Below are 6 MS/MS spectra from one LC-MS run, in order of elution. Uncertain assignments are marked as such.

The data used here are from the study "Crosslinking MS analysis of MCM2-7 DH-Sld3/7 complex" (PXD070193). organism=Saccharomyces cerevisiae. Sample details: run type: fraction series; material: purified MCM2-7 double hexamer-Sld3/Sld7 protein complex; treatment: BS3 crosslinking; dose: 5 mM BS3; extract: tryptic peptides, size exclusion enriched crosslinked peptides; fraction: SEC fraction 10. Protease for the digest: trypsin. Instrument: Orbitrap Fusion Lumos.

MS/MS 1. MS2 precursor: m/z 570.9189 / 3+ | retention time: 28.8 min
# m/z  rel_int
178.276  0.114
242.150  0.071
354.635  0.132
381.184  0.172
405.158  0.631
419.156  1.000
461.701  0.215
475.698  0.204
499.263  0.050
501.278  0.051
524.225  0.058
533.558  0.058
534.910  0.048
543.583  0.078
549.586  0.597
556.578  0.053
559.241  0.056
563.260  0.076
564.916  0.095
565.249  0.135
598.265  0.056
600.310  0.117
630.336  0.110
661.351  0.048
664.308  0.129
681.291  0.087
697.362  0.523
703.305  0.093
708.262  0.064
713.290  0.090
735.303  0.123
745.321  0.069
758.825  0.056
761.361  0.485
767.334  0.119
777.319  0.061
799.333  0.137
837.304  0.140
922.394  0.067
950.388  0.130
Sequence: IQENANEIPTGSM(+15.99)PR plus a calcium ion in place of two protons (+37.947 Da), site not determined
ID confidence: probable
Alternative assignments: -
Source protein: DNA replication licensing factor MCM6 (MCM6, P53091)
Peak assignments:
y5 563.260
y6 664.308
y7 761.361
y7(2+) 381.184
y13(2+) 735.303
y14(2+) 799.333
b2 242.150
b6 708.262
b7 837.304
b8 950.388
y5-CH4SO 499.263
y6-CH4SO 600.310
y7-CH4SO 697.362
y13-CH4SO(2+) 703.305
y14-CH4SO(2+) 767.334
a8 922.394
parent-CH4SO(3+) 549.586
parent-H2O(3+) 564.916
parent-NH3(3+) 565.249

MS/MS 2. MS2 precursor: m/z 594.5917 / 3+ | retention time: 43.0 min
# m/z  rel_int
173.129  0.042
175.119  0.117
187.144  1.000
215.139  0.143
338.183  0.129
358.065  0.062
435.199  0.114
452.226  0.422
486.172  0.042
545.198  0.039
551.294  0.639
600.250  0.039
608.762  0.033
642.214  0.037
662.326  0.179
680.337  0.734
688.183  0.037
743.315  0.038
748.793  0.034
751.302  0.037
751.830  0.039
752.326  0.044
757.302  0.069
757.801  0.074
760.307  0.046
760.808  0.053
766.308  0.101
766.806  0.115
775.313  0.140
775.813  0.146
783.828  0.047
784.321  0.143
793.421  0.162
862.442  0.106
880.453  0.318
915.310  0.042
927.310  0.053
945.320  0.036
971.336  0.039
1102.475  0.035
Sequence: TLGEM(+15.99)NSESLEVNYR, carrying an aluminium ion in place of three protons (+23.958 Da) at an undetermined site
ID confidence: probable
Alternative assignments: -
Source protein: DNA replication licensing factor MCM2 (MCM2, P29469)
Peak assignments:
y1 175.119
y2 338.183
y3 452.226
y4 551.294
y5 680.337
y6 793.421
y7 880.453
y13(2+) 784.321
b2 215.139
y3-NH3 435.199
y5-H2O 662.326
y7-H2O 862.442
y9-H2O 1102.475
y10-H2O(2+) 608.762
y13-H2O(2+) 775.313
b9-H2O 971.336
a2 187.144
y13-H2O(2+) isotope 775.813

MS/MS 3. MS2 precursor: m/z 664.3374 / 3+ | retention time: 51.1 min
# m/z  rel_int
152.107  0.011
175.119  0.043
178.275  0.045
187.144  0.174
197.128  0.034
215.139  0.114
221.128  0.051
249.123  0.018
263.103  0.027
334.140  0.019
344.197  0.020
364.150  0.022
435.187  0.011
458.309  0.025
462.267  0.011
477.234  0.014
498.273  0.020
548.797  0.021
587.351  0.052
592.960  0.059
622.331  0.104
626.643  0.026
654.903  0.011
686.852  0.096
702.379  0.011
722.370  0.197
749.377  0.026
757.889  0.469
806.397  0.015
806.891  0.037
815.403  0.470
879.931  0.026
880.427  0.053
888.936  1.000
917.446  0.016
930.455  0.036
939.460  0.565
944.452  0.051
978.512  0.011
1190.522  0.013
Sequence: ITFDAAEFTHRDELK(+42.01)R
ID confidence: probable
Alternative assignments: -
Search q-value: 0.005
Source protein: Mitochondrial morphogenesis protein SLD7 (SLD7, Q08457)
Peak assignments:
y1 175.119
y3 458.309
y4 587.351
y5 702.379
y7(2+) 498.273
y8(2+) 548.797
y9(2+) 622.331
y10(2+) 686.852
y11(2+) 722.370
y12(2+) 757.889
y13(2+) 815.403
y14(2+) 888.936
y14(3+) 592.960
y15(2+) 939.460
y15(3+) 626.643
b2 215.139
b4 477.234
y7-NH3 978.512
y12-NH3(2+) 749.377
y13-H2O(2+) 806.397
y13-NH3(2+) 806.891
y14-H2O(2+) 879.931
y14-NH3(2+) 880.427
y15-H2O(2+) 930.455
b2-H2O 197.128
b3-H2O 344.197
a2 187.144
int(TF-CO) 221.128
int(TF) 249.123
int(FD) 263.103
int(FDA) 334.140
int(TFD) 364.150
int(TFDA) 435.187

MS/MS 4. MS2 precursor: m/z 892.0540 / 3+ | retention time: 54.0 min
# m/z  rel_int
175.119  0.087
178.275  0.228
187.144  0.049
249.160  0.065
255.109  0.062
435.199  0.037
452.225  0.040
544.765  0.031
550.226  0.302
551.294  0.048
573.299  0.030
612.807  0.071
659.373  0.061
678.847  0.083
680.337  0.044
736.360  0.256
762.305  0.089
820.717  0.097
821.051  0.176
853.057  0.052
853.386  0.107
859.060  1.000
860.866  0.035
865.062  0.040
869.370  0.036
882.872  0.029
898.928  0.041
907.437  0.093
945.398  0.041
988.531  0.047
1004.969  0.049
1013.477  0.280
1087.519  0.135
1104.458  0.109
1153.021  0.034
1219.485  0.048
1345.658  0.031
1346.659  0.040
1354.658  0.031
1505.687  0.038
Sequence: DRYDPDQVDDREQQELSLS(+79.97)ER picked at isotope +1
ID confidence: possible
Alternative assignments: DRYDPDQVDDREQQELS(+79.97)LSER picked at isotope +1 [unlikely]
The site of the modification is ambiguous.
Source protein: DNA replication licensing factor MCM2 (MCM2, P29469)
Peak assignments (first sequence):
y1 175.119
b3 435.199
b4 550.226
b6 762.305
b9 1104.458
b10 1219.485
b15(2+) 945.398
y5-H3PO4 573.299
y11-H3PO4(2+) 678.847
y12-H3PO4(2+) 736.360
y15-H3PO4(2+) 907.437
y17-H3PO4(2+) 1013.477
b2-NH3 255.109
parent-H3PO4(3+) 859.060

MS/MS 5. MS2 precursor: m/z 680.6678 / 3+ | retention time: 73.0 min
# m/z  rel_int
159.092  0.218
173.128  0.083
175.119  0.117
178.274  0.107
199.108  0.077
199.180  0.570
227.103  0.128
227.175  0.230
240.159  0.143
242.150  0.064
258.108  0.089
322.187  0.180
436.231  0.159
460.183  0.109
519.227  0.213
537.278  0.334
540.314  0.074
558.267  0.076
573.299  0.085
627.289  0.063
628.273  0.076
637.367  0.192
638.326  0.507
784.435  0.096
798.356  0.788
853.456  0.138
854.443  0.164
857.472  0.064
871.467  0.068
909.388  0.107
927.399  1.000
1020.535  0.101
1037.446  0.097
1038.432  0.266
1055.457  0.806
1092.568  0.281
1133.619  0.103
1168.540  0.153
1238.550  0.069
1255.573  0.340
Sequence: IIWGTNVSIQEC(+57.02)TTNFR picked at isotope +1
ID confidence: likely
Alternative assignments: IIWGTN(+0.98)VSIQEC(+57.02)TTNFR [unlikely]
Deamidation and a 13C precursor both add about 1 Da.
Source protein: DNA replication licensing factor MCM4 (MCM4, P30665)
Peak assignments (first sequence):
y1 175.119
y2 322.187
y3 436.231
y4 537.278
y5 638.326
y6 798.356
y7 927.399
y8 1055.457
y9 1168.540
y10 1255.573
b2 227.175
b7 784.435
b8 871.467
y7-H2O 909.388
y8-H2O 1037.446
y8-NH3 1038.432
y8-H2O(2+) 519.227
y10-NH3 1238.550
b8-H2O 853.456
b8-NH3 854.443
a2 199.180
int(IQ) 242.150
int(QE) 258.108
W immonium 159.092

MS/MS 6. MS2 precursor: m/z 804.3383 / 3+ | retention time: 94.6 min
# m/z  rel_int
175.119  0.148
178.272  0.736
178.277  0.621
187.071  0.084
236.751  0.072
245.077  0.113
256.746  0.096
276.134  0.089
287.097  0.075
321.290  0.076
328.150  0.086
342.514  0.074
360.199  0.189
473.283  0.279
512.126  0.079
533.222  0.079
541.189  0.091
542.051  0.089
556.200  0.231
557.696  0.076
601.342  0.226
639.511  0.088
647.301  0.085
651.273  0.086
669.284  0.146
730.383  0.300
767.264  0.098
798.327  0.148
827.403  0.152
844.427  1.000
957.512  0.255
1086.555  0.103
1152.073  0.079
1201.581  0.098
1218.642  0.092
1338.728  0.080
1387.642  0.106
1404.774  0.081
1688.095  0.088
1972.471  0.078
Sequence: NN(+0.98)GES(+79.97)AIEQGEDEINEQLNAR
ID confidence: likely
Alternative assignments: N(+0.98)NGES(+79.97)AIEQGEDEINEQLNAR [unlikely]
Source protein: DNA replication licensing factor MCM2 (MCM2, P29469)
Peak assignments (first sequence):
y1 175.119
y3 360.199
y4 473.283
y5 601.342
y6 730.383
y7 844.427
y8 957.512
y9 1086.555
y10 1201.581
y12 1387.642
b3 287.097
b7 767.264
y7-NH3 827.403
b6-H3PO4 556.200
b7-H3PO4 669.284
int(GE) 187.071
int(ED) 245.077